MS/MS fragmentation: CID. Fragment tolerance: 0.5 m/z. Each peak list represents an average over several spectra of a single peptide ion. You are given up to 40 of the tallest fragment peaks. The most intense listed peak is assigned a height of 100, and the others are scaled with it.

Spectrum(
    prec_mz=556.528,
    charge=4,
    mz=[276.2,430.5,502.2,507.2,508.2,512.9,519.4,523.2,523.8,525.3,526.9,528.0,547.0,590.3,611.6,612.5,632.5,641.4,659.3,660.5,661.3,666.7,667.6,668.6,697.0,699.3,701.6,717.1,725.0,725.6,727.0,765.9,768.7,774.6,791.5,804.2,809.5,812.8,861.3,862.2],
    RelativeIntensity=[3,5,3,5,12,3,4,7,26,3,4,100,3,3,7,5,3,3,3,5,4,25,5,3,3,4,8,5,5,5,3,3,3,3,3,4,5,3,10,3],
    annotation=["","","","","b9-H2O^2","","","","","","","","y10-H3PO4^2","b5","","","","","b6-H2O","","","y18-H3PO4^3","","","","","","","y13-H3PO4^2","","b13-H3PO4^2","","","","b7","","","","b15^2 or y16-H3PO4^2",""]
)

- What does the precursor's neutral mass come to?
  2222.083 Da, obtained as 4 × (m/z − 1.00728).

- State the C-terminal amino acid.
  Lysine, i.e. K.

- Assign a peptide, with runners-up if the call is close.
  KYINASNLEHVNS(+79.97)NGINKK (0.95)

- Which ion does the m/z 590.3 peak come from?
  The identity of the m/z 590.3 peak is b5: the first 5 residues (KYINA), charge 1+.

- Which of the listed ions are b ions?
  b5 and b7.